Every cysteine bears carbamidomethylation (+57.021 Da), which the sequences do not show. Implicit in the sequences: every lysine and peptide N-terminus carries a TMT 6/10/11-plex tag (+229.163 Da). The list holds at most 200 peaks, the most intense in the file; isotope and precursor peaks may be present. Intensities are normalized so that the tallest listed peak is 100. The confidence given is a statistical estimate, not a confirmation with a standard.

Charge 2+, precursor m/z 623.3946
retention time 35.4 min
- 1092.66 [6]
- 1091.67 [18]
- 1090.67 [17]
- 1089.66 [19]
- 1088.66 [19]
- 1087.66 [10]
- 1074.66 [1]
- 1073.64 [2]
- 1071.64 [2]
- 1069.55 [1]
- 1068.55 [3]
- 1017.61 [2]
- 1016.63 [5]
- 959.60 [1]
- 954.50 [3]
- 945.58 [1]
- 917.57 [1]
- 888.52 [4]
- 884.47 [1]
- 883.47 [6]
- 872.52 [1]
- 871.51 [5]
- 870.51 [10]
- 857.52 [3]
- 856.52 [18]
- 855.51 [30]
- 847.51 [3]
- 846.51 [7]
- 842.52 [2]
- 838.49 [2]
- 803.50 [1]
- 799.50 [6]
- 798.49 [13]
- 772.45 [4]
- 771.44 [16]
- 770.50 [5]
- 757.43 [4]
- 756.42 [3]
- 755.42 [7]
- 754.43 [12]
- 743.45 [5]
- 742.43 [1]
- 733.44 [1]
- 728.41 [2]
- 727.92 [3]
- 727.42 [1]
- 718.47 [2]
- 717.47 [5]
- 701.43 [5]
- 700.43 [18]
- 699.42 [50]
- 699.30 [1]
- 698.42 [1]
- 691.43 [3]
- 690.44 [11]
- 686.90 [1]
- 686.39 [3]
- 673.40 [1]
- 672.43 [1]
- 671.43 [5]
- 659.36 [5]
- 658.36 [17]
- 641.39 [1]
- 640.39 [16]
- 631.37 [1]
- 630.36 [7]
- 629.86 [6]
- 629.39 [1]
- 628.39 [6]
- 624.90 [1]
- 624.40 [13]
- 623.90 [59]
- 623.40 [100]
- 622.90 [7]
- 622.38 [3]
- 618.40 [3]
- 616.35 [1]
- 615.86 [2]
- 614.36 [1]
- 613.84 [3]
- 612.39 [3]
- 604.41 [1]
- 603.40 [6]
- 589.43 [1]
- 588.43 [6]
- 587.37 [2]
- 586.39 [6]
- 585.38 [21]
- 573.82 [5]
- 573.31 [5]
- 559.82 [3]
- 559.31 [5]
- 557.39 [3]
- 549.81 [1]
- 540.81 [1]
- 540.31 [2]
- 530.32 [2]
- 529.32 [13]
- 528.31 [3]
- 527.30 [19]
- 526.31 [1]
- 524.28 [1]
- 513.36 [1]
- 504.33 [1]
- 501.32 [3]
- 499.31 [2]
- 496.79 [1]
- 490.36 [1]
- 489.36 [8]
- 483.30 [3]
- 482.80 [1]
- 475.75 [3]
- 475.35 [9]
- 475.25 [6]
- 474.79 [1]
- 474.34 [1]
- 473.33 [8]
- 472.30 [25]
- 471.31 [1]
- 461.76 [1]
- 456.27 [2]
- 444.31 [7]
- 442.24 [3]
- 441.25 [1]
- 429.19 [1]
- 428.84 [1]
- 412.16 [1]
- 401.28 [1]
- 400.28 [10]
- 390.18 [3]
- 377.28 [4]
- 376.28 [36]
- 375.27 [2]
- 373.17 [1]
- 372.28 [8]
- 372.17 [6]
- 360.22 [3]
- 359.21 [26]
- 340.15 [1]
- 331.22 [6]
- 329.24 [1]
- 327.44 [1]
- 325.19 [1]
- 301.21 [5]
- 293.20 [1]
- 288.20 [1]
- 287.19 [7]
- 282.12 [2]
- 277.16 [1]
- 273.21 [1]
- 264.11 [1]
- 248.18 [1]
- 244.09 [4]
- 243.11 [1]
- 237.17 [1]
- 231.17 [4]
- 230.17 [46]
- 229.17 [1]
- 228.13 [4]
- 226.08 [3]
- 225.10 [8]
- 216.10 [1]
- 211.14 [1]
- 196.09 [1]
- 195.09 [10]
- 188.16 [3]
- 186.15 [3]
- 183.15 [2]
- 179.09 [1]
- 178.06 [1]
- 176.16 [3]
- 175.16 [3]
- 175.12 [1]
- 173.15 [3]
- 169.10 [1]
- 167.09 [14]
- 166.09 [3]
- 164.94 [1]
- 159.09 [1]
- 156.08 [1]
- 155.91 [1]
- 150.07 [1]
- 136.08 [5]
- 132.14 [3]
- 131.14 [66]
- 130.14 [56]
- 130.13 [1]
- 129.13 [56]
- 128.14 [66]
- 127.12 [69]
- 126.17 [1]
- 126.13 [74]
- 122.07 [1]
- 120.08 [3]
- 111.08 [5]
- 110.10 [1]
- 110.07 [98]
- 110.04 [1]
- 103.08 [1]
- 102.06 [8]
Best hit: GLEELVK, 80%
Precursor neutral mass: 1244.775 Da
Peak identities: 102.06: imm E | 126.13: reporter ion | 127.12: reporter ion | 128.14: reporter ion | 129.13: reporter ion | 130.13: reporter ion | 130.14: reporter ion | 131.14: reporter ion | 132.14: reporter ion iso1 | 230.17: whole tag | 231.17: whole tag iso1 | 287.19: b1 | 372.28: a2 | 376.28: y1 | 377.28: y1 iso1 | 400.28: b2 | 401.28: b2 iso1 | 475.35: y2 | 501.32: a3 | 529.32: b3 | 530.32: b3 iso1 | 588.43: y3 | 623.40: prec++ | 623.90: prec++ iso1 | 624.40: prec++ iso2 | 624.90: prec++ iso3 | 630.36: a4 | 631.37: a4 iso1 | 658.36: b4 | 659.36: b4 iso1 | 717.47: y4 | 718.47: y4 iso1 | 743.45: a5 | 771.44: b5 | 772.45: b5 iso1 | 842.52: a6 | 846.51: y5 | 847.51: y5 iso1 | 870.51: b6 | 871.51: b6 iso1 | 872.52: b6 iso2 | 959.60: y6

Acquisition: Source organism: Homo sapiens. Sample conditions: run type: fraction series; material: synovial tissue; mixed groups: rheumatoid arthritis pools and osteoarthritis pools; extract: high pH reversed-phase peptide fraction. Enzyme: trypsin. Tandem mass spectra were obtained on Q Exactive by means of HCD fragmentation.